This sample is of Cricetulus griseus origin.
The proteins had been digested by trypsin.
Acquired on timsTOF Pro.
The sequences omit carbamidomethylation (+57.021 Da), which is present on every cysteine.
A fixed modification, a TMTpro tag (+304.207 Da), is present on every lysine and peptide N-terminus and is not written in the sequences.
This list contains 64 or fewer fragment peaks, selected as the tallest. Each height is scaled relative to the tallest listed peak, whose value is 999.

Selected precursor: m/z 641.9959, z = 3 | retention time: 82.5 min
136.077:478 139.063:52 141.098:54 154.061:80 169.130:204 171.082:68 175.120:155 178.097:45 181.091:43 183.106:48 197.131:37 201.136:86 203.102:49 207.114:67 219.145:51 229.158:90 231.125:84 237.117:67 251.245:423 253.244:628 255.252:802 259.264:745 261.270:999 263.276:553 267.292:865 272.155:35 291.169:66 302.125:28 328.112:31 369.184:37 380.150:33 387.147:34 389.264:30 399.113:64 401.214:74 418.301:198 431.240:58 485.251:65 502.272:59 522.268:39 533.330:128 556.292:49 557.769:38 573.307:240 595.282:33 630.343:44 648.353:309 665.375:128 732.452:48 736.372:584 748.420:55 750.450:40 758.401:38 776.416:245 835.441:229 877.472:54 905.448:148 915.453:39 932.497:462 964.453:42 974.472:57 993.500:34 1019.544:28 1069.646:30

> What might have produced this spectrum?
LDDQESPVYAAQQR
How sure: secure, 99%

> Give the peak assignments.
  736.372 y6
  136.077 imm. Y
  932.497 y8
  648.353 b3
  776.416 b4
  573.307 y5
  835.441 y7
  418.301 b1
  175.120 y1
  905.448 b5
  533.330 b2
  485.251 y4-NH3
  502.272 y4
  431.240 y3
  974.472 b6-H2O
  748.420 a4
  556.292 y5-NH3
  630.343 b3-H2O
  915.453 y8-NH3
  758.401 b4-H2O
  1019.544 y9

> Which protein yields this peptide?
Paired amphipathic helix protein Sin3a (Sin3a, G3H0F0), residues 5 to 18.

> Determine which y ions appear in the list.
y1, y3, y4, y5, y6, y7, y8 and y9.

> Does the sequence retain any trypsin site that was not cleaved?
Zero missed sites.

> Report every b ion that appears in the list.
b1, b2, b3, b4 and b5.